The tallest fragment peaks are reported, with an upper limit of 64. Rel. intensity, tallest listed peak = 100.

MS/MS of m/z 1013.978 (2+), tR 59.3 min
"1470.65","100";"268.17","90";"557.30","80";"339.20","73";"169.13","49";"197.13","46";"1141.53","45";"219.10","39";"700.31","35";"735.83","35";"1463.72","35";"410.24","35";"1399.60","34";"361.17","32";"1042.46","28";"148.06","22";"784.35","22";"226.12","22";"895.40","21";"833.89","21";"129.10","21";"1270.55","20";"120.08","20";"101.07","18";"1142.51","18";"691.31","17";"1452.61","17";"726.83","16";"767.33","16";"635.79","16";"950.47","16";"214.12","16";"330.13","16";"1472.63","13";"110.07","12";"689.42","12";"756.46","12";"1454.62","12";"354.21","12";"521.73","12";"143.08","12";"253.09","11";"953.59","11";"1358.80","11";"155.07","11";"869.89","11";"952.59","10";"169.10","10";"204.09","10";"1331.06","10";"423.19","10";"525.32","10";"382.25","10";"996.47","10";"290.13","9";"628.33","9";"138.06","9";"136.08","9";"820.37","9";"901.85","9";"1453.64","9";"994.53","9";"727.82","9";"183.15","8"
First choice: N(deam)HVAGGTEQFVEEAPVAAAE - 0.95
Modifications: deamidation on N1 | Elemental formula: C87H131N23O33 | Calculated mass: 2025.9280 Da | Cleavages seen: 14 of 19 | Measured neutral mass: 2025.941 Da | Residues whose order the peaks leave open: N1-H2, V3-A4, G5-E8
Annotated peaks: {"y1": 148.06, "y2": 219.10, "y3": 290.13, "y4": 361.17, "y6": 557.30, "y7": 628.33, "b2": 253.09, "b4": 423.19, "b8": 767.33, "b9": 895.40, "b10": 1042.46, "b10++": 521.73, "b11": 1141.53, "b12": 1270.55, "b12++": 635.79, "b13": 1399.60, "b13++": 700.31, "b14": 1470.65, "b14++": 735.83, "b15++": 784.35, "b16++": 833.89, "b13-H2O++": 691.31, "b14-H2O": 1452.61, "b14-NH3": 1453.64, "b14-H2O++": 726.83, "int(AA)": 143.08, "int(AP)": 169.10, "int(PV-CO)": 169.13, "int(PV)": 197.13, "int(AAA)": 214.12, "int(APV)": 268.17, "int(EEA)": 330.13, "int(APVA)": 339.20, "int(PVAAA)": 410.24, "Imm-Q": 101.07, "Imm-H": 110.07, "Imm-F": 120.08}

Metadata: The proteins had been digested by trypsin. Fragment spectra were generated by HCD and measured on Q Exactive.